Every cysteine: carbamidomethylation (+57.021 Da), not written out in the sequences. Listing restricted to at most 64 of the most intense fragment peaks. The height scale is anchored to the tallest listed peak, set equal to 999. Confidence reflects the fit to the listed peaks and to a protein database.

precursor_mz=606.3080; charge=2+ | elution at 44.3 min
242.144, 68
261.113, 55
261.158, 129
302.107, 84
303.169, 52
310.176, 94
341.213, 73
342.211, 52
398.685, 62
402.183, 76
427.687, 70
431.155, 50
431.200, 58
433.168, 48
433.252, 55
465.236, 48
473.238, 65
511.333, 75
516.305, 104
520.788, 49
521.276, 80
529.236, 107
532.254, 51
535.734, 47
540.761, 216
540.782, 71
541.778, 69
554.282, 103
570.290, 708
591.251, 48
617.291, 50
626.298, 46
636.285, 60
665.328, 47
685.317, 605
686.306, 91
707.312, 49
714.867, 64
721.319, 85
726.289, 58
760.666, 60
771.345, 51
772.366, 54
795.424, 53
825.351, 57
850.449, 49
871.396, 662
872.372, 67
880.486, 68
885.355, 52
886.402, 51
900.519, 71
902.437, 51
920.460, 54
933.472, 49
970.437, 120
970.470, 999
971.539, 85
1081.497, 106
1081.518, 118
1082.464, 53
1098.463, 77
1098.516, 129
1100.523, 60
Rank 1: IQVWDPYYK
Estimated confidence: very strong, 99%
Mods: none
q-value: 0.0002
Protein match: UDP-N-acetyl-D-mannosamine dehydrogenase (NEF87_004315, A0ABY6HWZ4)
Location: 365-373
Organism: Candidatus Lokiarchaeum
Measured neutral mass: 1210.601 Da
Annotation: 970.470 is y7 | 570.290 is y4 | 871.396 is y6 | 685.317 is y5 | 540.761 is y8-18^2+ | 1098.516 is y8 | 529.236 is int. QVWD | 1081.497 is y8-17 | 310.176 is y2 | 427.687 is y6-17^2+ | 473.238 is y3 | 902.437 is b7

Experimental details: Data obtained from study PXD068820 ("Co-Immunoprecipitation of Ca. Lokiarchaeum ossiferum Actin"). The sample analysed here came from Candidatus Lokiarchaeum ossiferum. The enzyme used for digestion was trypsin. The experiment used timsTOF HT as its mass spectrometer.